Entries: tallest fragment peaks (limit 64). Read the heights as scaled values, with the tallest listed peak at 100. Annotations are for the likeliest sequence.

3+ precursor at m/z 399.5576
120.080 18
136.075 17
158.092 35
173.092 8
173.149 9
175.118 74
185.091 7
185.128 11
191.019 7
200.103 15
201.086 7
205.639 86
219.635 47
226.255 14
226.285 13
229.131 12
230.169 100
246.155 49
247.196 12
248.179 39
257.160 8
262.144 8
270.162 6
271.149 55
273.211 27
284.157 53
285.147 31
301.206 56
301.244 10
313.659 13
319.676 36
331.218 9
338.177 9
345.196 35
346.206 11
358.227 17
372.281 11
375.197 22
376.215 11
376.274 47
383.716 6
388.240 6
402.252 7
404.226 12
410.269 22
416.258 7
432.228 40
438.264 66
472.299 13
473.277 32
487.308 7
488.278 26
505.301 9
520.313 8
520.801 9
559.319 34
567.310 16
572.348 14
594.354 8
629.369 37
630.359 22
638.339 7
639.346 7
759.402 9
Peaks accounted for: 175.118 = y1 +R, 246.155 = y2 +A, 375.197 = y3 +E, 488.278 = y4 +L, 559.319 = y5 +A, 630.359 = y6 +A, 759.402 = y7 +E, 301.206 = b1 +[TMT6plex]-A, 438.264 = b2 +H, 219.635 = b2²⁺, 567.310 = b3 +E, 284.157 = b3²⁺, 638.339 = b4 +A, 319.676 = b4²⁺, 158.092 = y1-NH3, 229.131 = y2-NH3, 273.211 = a1, 410.269 = a2, 173.092 = internal EA-CO, 185.128 = internal AL, 201.086 = internal EA, 230.169 = whole tag
Top hit: [TMT6plex]-AHEAALEAR (99%)
Modifications: a TMT 6/10/11-plex tag on the N-terminus
Molecular formula: C48[13C]4H86N15[15N]O16
Error: -0.2 ppm
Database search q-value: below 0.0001
Precursor neutral mass: 1195.651 Da

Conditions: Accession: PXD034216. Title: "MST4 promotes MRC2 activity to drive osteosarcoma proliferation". The sample derives from Homo sapiens. Experimental condition: strain: SaOS-2; material: osteosarcoma cells; tmt mix: MST4 overexpression and empty vector control, three replicates each. The proteins had been digested by trypsin. Mass spectrometer Orbitrap Fusion, fragmentation HCD.